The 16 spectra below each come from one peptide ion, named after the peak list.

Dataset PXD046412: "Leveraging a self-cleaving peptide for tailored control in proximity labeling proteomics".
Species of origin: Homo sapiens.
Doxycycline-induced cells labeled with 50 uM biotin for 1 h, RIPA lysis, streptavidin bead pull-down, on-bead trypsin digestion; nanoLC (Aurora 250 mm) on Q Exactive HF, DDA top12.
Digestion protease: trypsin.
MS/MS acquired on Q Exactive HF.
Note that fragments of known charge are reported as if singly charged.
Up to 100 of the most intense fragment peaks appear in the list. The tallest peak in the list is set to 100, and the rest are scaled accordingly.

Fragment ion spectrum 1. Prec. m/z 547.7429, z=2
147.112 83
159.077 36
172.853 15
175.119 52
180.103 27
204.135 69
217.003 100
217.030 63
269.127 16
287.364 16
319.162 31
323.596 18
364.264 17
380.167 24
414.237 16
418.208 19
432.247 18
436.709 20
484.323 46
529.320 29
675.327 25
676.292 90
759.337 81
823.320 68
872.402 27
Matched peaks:
mz,ion
175.119,y1+
418.208,y3+
676.292,y5+
823.320,y6+
159.077,b2+
Matches:
#1 SAIM(+15.99)EENER (firm, 99%)
Elemental formula: C42H71N13O19S; Calculated mass: 1093.4710 Da; Order taken from the database: S1-A2, N7-E8

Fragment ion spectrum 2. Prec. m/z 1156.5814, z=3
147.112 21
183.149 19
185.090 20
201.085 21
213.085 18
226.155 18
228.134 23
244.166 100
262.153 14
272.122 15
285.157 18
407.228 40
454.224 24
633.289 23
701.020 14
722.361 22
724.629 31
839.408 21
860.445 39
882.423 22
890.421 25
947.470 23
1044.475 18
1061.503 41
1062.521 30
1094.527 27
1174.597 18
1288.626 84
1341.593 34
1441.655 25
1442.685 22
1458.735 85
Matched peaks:
mz,ion
147.112,y1+
244.166,y2+
407.228,y3+
860.445,y7+
947.470,y8+
1061.503,y9+
1174.597,y10+
1288.626,y11+
1458.735,y13+
272.122,b3+
226.155,y2-H2O+
1044.475,y9-NH3+
454.224,internal-PENL
Matches:
#1 AAETDPGM(+15.99)VHLALGSDLTTLGLNLNSPENLYPK (good, 85%)
#2 something unlisted (speculative, 15%)
Elemental formula: C151H243N39O52S; Calculated mass: 3466.7290 Da; Order taken from the database: A1-E3, T4-L20, G21-L22, P27-L30

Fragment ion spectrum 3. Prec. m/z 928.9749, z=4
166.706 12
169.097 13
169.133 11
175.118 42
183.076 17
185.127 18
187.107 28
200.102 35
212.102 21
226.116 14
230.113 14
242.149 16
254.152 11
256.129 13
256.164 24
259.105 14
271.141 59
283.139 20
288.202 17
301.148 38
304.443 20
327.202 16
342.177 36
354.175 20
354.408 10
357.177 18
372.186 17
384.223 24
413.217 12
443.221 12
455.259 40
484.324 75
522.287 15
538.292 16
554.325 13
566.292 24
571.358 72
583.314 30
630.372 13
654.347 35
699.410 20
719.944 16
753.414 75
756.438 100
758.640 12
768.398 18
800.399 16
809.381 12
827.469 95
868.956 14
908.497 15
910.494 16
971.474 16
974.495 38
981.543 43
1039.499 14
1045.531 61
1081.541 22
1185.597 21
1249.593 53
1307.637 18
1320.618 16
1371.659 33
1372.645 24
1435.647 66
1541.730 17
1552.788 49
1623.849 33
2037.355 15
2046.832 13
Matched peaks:
mz,ion
175.118,y1+
288.202,y2+
484.324,y4+
571.358,y5+
699.410,y6+
756.438,y7+
827.469,y8+
974.495,y9+
1045.531,y10+
1249.593,y12+
1320.618,y13+
1435.647,y14+
200.102,b2+
271.141,b3+
342.177,b4+
455.259,b5+
583.314,b6+
654.347,b7+
753.414,b8+
1552.788,b16+
1623.849,b17+
554.325,y5-NH3+
981.543,y10-CH4SO+
1185.597,y25-H2O++
1371.659,y29-NH3++
183.076,b2-NH3+
566.292,b6-NH3+
1307.637,b14-H2O+
169.097,internal-SV-H2O
185.127,internal-AL
187.107,internal-SV
212.102,internal-AAS-H2O
230.113,internal-AAS
242.149,internal-LQ
256.164,internal-AAL
283.139,internal-VNS-H2O
301.148,internal-VNS
327.202,internal-ALAA
357.177,internal-AAVD
372.186,internal-AVNS
384.223,internal-QAAL
Matches:
#1 AQAALQAVNSVQSGNLALAASAAAVDAGM(+15.99)AM(+15.99)AGQSPVLR (firm, 99%)
Elemental formula: C154H262N48O54S2; Calculated mass: 3711.8672 Da; Order taken from the database: A1-Q2, N9-L16, L18-V25, G28-M29, P36-V37

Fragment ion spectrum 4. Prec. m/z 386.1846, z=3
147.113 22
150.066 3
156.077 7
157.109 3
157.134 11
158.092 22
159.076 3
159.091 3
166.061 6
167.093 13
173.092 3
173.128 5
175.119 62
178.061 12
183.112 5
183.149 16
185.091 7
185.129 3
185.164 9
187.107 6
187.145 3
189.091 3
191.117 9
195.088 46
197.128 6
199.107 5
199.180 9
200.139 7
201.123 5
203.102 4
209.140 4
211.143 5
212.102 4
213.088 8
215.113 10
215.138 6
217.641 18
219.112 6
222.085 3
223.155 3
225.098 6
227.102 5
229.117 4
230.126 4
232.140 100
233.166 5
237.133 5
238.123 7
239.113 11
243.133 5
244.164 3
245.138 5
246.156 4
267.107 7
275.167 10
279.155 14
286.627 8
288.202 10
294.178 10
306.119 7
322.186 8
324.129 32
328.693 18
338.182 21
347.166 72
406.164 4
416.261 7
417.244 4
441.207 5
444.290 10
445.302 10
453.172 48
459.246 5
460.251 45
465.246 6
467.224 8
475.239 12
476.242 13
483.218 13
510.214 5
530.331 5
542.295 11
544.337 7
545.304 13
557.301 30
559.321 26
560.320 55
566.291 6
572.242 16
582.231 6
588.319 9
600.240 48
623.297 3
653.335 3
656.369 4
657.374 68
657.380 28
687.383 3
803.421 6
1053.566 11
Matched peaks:
mz,ion
175.119,y1+
232.140,y2+
347.166,y3+
460.251,y4+
557.301,y5+
279.155,y5++
195.088,b2+
324.129,b3+
453.172,b4+
600.240,b5+
157.109,y1-H2O+
158.092,y1-NH3+
215.113,y2-NH3+
306.119,b3-H2O+
582.231,b5-H2O+
167.093,a2+
572.242,a5+
183.149,internal-PL-CO
201.123,internal-LD-CO
211.143,internal-PL
229.117,internal-LD
239.113,internal-HE-CO
267.107,internal-HE
Matches:
#1 GHEEFPLDGR (firm, 99%)
Elemental formula: C50H73N15O17; Calculated mass: 1155.5309 Da; Order taken from the database: G1-H2

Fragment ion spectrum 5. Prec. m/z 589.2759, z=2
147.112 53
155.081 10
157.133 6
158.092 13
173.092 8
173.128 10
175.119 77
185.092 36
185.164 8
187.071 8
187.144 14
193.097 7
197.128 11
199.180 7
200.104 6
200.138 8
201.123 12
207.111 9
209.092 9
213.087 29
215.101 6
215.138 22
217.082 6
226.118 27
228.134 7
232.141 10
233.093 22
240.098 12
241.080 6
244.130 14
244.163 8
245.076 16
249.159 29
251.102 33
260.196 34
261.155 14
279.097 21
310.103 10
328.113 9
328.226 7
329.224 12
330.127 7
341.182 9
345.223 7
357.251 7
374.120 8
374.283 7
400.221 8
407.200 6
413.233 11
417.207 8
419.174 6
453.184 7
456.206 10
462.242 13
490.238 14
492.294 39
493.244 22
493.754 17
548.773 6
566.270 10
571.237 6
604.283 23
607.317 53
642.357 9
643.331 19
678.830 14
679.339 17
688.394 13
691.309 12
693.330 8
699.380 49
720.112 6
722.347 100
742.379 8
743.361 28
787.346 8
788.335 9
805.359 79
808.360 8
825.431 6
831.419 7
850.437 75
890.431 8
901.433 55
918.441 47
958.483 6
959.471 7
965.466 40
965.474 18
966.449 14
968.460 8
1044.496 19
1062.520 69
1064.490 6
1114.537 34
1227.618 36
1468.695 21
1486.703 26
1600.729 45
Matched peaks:
mz,ion
175.119,y1+
232.141,y2+
345.223,y3+
492.294,y4+
607.317,y5+
722.347,y6+
850.437,y7+
965.466,y8+
1062.520,y9+
213.087,b2+
328.113,b3+
456.206,b4+
571.237,b5+
158.092,y1-NH3+
417.207,y7-NH3++
1044.496,y9-H2O+
310.103,b3-H2O+
185.092,a2+
341.182,internal-PDK
Matches:
#1 DPDKDDFLGR (firm, 99%)
Elemental formula: C50H76N14O19; Calculated mass: 1176.5411 Da; Order taken from the database: none

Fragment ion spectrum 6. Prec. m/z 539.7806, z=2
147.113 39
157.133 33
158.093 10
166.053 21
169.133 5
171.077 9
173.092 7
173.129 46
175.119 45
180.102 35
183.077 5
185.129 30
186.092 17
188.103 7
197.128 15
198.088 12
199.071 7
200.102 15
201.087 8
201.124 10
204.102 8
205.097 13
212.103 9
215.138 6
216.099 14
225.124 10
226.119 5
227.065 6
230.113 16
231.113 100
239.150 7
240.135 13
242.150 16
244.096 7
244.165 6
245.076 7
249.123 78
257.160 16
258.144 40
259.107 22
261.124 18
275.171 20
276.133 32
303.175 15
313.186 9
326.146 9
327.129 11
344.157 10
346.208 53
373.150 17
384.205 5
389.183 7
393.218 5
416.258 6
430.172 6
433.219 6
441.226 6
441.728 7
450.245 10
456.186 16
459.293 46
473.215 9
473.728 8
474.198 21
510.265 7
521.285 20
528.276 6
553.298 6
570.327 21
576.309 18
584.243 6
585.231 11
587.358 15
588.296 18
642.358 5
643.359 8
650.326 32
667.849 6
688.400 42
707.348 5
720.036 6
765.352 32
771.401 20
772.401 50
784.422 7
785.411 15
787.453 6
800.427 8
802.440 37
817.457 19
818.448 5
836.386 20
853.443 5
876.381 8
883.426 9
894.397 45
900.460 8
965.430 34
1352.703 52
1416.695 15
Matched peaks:
mz,ion
147.113,y1+
275.171,y2+
346.208,y3+
459.293,y4+
688.400,y6+
802.440,y7+
257.160,y2-H2O+
258.144,y2-NH3+
570.327,y5-NH3+
785.411,y7-NH3+
259.107,b2-H2O+
373.150,b3-H2O+
474.198,b4-H2O+
249.123,a2+
313.186,internal-QLA
326.146,internal-NTQ-H2O
344.157,internal-NTQ
Matches:
#1 EFNTQLAQK (firm, 99%)
Elemental formula: C47H75N13O16; Calculated mass: 1077.5455 Da; Order taken from the database: E1-F2, T4-Q5

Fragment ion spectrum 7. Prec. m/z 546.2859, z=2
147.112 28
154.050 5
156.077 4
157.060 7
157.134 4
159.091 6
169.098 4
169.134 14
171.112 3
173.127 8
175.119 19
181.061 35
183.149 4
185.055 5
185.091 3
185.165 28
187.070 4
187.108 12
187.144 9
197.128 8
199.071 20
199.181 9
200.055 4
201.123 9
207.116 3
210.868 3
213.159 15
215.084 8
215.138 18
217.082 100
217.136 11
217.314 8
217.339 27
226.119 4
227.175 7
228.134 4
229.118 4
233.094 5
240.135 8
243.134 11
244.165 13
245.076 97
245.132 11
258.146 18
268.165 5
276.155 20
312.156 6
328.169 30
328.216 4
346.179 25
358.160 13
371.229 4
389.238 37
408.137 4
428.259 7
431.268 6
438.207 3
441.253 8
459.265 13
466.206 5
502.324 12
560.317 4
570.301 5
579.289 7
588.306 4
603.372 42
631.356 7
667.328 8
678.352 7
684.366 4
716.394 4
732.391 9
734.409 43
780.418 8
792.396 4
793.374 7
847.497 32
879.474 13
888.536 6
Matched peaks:
mz,ion
147.112,y1+
276.155,y2+
389.238,y3+
502.324,y4+
603.372,y5+
734.409,y6+
847.497,y7+
245.076,b2+
358.160,b3+
258.146,y2-H2O+
371.229,y3-H2O+
716.394,y6-H2O+
217.082,a2+
187.144,internal-TI-CO
197.128,internal-TI-H2O
199.181,internal-IL-CO
215.084,internal-MT-H2O
215.138,internal-TI
217.136,internal-LM-CO
227.175,internal-IL
233.094,internal-MT
243.134,internal-EL
245.132,internal-LM
328.169,internal-LMT-H2O
346.179,internal-LMT
459.265,internal-LMTI
Matches:
#1 DELMTILEK (firm, 99%)
Elemental formula: C47H82N10O17S; Calculated mass: 1090.5580 Da; Order taken from the database: D1-E2

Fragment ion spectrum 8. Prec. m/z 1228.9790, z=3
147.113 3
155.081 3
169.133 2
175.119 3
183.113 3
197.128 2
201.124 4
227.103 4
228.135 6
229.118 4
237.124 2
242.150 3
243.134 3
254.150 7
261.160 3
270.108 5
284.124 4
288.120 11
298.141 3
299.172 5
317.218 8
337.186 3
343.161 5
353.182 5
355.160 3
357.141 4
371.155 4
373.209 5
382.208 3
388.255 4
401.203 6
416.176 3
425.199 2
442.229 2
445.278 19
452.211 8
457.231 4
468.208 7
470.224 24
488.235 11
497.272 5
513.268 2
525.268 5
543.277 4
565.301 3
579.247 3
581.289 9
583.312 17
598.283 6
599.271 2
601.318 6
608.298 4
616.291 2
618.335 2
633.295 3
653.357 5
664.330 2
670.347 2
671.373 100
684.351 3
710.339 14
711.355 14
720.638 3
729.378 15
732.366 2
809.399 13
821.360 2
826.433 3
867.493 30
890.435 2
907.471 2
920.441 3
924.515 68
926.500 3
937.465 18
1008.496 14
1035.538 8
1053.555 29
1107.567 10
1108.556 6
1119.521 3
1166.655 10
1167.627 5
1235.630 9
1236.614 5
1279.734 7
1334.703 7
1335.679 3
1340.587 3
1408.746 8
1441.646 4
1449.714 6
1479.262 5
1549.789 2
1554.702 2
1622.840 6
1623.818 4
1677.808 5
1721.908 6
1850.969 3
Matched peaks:
mz,ion
147.113,y1+
317.218,y3+
388.255,y4+
445.278,y5+
671.373,y7+
867.493,y9+
924.515,y10+
1053.555,y11+
1279.734,y13+
288.120,b3+
401.203,b4+
488.235,b5+
601.318,b6+
729.378,b7+
826.433,b8+
653.357,y7-H2O+
1035.538,y11-H2O+
155.081,b2-H2O+
270.108,b3-H2O+
470.224,b5-H2O+
583.312,b6-H2O+
809.399,b8-NH3+
373.209,a4+
169.133,internal-PV-CO
183.113,internal-LS-H2O
197.128,internal-PV
201.124,internal-LS
227.103,internal-PE
228.135,internal-VQ
229.118,internal-DL
242.150,internal-IQ
243.134,internal-LE
254.150,internal-GPV
284.124,internal-EGP
299.172,internal-VQA
343.161,internal-QVD
353.182,internal-PPSA
355.160,internal-PEGA
371.155,internal-PSAD
442.229,internal-VQVD
457.231,internal-DLEV
468.208,internal-PPSAD
525.268,internal-PEGAGL
581.289,internal-PPSADL
Matches:
#1 ATDLSIQPPSADLEVQAVQVDVELLEGPVPEGAGLK (firm, 99%)
Elemental formula: C162H266N40O57; Calculated mass: 3683.9146 Da; Order taken from the database: A1-D3, P9-E23, P28-V29, P30-E31, G34-L35

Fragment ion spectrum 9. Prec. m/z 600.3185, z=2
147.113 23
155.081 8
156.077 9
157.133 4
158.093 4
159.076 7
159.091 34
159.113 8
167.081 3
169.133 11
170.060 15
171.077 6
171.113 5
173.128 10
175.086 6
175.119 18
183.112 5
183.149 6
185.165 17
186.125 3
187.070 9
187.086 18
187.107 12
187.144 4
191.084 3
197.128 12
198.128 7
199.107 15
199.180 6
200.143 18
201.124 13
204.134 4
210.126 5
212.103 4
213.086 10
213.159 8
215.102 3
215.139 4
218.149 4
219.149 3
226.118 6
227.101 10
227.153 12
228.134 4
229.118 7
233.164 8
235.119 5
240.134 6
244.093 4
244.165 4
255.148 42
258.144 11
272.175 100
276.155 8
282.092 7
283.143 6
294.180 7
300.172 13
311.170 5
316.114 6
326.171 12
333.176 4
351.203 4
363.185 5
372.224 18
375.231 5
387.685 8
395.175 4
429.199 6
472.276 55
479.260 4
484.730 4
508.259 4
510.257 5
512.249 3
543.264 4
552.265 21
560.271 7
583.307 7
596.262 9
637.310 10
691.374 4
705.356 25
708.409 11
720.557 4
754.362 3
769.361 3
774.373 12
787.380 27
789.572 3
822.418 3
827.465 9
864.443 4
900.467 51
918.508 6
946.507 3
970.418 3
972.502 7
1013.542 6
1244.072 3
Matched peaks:
mz,ion
147.113,y1+
276.155,y2+
472.276,y4+
787.380,y7+
900.467,y8+
1013.542,y9+
300.172,b2+
258.144,y2-H2O+
583.307,y5-H2O+
272.175,a2+
316.114,internal-GEE
326.171,internal-EPV
429.199,internal-LGEE
159.091,imm. W
Matches:
#1 WILGEEPVEK (firm, 99%)
Elemental formula: C56H86N12O17; Calculated mass: 1198.6234 Da; Order taken from the database: G4-E6, P7-V8

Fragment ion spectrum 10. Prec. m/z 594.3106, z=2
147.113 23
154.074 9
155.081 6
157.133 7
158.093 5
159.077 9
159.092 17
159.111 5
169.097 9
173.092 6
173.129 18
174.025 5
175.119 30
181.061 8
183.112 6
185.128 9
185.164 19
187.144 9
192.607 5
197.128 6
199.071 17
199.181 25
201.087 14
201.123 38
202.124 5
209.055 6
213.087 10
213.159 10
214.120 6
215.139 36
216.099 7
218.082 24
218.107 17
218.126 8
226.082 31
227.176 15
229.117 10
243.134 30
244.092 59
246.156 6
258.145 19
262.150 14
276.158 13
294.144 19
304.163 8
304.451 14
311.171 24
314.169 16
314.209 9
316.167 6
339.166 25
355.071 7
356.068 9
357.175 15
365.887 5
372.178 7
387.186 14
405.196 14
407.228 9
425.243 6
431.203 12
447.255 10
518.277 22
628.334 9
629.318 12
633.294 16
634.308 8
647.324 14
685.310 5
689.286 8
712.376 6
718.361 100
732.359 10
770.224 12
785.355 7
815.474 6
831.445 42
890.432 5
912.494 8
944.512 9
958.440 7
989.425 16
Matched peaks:
mz,ion
147.113,y1+
276.158,y2+
405.196,y3+
518.277,y4+
647.324,y5+
718.361,y6+
831.445,y7+
244.092,b2+
357.175,b3+
258.145,y2-H2O+
387.186,y3-H2O+
629.318,y5-H2O+
226.082,b2-H2O+
339.166,b3-H2O+
216.099,a2+
314.169,internal-IAE
372.178,internal-ELE
Matches:
#1 ENLIAELEEK (firm, 99%)
Elemental formula: C51H86N12O20; Calculated mass: 1186.6081 Da; Order taken from the database: E1-N2

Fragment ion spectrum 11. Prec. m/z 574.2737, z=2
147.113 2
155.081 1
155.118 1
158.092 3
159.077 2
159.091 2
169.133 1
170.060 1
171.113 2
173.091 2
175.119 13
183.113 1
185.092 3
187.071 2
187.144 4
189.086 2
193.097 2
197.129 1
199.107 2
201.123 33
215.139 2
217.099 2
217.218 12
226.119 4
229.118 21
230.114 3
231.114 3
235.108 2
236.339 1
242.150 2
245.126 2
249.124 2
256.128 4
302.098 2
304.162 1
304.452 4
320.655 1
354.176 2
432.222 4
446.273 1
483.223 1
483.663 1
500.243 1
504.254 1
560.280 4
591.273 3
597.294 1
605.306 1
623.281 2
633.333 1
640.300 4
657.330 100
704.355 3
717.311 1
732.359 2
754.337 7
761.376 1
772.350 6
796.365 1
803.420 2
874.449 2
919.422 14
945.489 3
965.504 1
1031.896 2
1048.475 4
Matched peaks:
mz,ion
175.119,y1+
304.162,y2+
432.222,y3+
560.280,y4+
657.330,y5+
772.350,y6+
919.422,y7+
1048.475,y8+
229.118,b2+
158.092,y1-NH3+
640.300,y5-NH3+
320.655,y5-NH3++
754.337,y6-H2O+
201.123,a2+
226.119,internal-PQ
354.176,internal-PQQ
483.223,internal-PQQE
Matches:
#1 VEFDPQQER (firm, 99%)
Elemental formula: C49H74N14O18; Calculated mass: 1146.5306 Da; Order taken from the database: none

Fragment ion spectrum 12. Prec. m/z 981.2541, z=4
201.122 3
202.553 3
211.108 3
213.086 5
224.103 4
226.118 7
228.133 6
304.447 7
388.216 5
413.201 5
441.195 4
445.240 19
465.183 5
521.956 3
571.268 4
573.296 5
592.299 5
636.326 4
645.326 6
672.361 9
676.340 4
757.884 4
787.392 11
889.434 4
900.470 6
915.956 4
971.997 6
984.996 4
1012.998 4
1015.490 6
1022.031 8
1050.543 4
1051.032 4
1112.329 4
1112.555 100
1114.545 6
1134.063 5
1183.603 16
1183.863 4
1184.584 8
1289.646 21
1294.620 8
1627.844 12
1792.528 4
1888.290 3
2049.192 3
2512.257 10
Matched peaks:
mz,ion
388.216,y4+
445.240,y5+
573.296,y6+
672.361,y7+
787.392,y8+
900.470,y9+
1015.490,y10+
1112.555,y11+
1183.603,y12+
592.299,y12++
676.340,b7+
226.118,b7+++
1289.646,b14+
645.326,b14++
757.884,b16++
1627.844,b17+
1022.031,b22++
1050.543,b23++
2512.257,b27+
1294.620,y13-NH3+
1114.545,b12-NH3+
636.326,b14-H2O++
1134.063,b25-NH3++
201.122,internal-SI
213.086,internal-PD
228.133,internal-VQ
413.201,internal-PSVE
441.195,internal-PDID
Matches:
#1 GAKPQGHIGVDASAPQIGGSITGPSVEVQAPDIDVQGPGSK (good, 90%)
Elemental formula: C168H273N49O59; Calculated mass: 3920.9868 Da; Order taken from the database: G1-H7, I8-A14, P15-Q16, G18-T22, P24-E27, V28-Q29, P38-K41

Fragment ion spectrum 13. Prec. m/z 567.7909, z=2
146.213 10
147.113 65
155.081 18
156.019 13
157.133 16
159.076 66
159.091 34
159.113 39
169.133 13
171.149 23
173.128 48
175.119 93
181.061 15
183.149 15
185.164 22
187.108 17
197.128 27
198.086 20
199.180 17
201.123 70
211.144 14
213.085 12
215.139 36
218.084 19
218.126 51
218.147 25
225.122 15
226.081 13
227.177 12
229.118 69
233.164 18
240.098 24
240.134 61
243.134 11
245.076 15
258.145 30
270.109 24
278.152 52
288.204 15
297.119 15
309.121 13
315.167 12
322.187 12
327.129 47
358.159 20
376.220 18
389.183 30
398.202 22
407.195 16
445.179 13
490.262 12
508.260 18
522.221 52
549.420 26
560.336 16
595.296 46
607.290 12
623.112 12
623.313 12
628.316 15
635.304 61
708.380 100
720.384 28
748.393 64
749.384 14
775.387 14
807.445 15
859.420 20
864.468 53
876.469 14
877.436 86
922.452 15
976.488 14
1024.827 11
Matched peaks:
mz,ion
147.113,y1+
278.152,y2+
407.195,y3+
522.221,y4+
635.304,y5+
748.393,y6+
877.436,y7+
976.488,y8+
159.076,b2+
258.145,b3+
389.183,y3-H2O+
859.420,y7-H2O+
240.134,b3-H2O+
358.159,internal-LDE
Matches:
#1 ASVELLDEMK (firm, 99%)
Elemental formula: C48H83N11O18S; Calculated mass: 1133.5638 Da; Order taken from the database: A1-S2

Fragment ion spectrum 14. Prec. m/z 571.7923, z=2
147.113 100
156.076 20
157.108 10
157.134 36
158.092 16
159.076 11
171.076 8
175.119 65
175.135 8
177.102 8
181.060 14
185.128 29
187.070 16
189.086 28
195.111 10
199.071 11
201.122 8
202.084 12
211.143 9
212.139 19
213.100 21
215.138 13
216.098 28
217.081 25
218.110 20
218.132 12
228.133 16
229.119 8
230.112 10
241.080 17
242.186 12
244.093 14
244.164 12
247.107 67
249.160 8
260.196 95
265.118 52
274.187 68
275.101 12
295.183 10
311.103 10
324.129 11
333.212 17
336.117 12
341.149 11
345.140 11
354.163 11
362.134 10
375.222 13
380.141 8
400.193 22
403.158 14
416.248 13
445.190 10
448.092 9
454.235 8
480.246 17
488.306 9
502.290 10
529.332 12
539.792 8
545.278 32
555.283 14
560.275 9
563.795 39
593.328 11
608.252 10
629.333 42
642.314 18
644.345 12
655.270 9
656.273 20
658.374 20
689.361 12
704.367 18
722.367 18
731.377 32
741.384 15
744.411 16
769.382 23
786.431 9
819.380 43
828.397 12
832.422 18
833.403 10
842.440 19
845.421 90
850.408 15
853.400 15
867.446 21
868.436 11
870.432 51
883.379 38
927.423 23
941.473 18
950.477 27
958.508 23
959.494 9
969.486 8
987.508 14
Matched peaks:
mz,ion
147.113,y1+
260.196,y2+
375.222,y3+
488.306,y4+
867.446,y7+
655.270,b5+
883.379,b7+
242.186,y2-H2O+
850.408,y7-NH3+
950.477,y8-CH4SO+
212.139,b2-CH4SO+
819.380,b7-CH4SO+
539.792,precursor-CH4SO++
Matches:
#1 KM(+15.99)YSEIDIK (good, 90%)
Elemental formula: C50H83N11O17S; Calculated mass: 1141.5689 Da; Order taken from the database: K1-M2, Y3-E5

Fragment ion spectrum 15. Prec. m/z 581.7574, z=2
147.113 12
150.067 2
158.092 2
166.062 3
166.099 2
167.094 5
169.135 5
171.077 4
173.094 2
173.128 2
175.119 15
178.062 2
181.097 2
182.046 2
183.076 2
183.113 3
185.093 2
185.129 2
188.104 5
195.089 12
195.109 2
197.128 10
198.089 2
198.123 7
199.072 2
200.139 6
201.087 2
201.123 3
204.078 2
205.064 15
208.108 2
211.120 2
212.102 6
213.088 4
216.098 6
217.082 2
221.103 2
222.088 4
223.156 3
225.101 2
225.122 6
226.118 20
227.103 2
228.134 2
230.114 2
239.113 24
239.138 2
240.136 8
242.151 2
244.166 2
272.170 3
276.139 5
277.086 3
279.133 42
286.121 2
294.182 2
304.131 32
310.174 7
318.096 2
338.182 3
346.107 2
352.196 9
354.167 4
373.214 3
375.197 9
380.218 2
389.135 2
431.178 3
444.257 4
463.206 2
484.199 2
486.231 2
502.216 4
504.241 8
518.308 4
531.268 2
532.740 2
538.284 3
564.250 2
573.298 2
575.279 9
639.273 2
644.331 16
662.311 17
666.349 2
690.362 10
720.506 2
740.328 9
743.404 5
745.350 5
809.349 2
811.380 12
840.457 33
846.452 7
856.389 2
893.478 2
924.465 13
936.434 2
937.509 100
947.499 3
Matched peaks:
mz,ion
175.119,y1+
375.197,y3+
504.241,y4+
575.279,y5+
662.311,y6+
809.349,y7+
225.122,b2+
354.167,b3+
158.092,y1-NH3+
486.231,y4-H2O+
279.133,y5-H2O++
745.350,y7-CH4SO+
197.128,a2+
Matches:
#1 (-17.03)-QLEM(+15.99)SAEAER (firm, 99%)
Elemental formula: C46H75N13O20S; Calculated mass: 1161.4972 Da; Order taken from the database: Q1-L2, A8-E9

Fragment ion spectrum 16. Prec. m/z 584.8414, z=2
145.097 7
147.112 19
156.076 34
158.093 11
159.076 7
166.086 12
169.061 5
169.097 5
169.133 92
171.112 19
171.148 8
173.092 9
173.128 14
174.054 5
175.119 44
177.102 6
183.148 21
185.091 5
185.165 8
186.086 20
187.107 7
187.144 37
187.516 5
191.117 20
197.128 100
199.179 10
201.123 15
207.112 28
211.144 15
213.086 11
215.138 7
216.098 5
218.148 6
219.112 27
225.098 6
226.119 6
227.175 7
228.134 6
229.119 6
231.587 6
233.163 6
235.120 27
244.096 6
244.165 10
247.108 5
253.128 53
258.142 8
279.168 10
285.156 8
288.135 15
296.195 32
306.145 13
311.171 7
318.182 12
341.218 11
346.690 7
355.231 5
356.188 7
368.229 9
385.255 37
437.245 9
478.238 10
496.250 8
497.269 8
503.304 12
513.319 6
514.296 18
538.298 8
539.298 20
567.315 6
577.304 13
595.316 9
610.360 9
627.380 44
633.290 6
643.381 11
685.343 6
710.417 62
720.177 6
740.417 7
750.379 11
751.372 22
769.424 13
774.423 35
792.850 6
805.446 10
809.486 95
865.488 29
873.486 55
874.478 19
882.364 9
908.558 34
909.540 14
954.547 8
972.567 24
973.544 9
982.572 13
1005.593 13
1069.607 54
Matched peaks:
mz,ion
175.119,y1+
385.255,y3+
514.296,y4+
627.380,y5+
774.423,y6+
873.486,y7+
437.245,y7++
1069.607,y9+
197.128,b2+
296.195,b3+
158.093,y1-NH3+
368.229,y3-NH3+
497.269,y4-NH3+
610.360,y5-NH3+
710.417,y6-CH4SO+
809.486,y7-CH4SO+
908.558,y8-CH4SO+
954.547,y8-H2O+
169.133,a2+
Matches:
#1 VPVVM(+15.99)LEPIR (firm, 99%)
Elemental formula: C53H93N13O14S; Calculated mass: 1167.6686 Da; Order taken from the database: P8-I9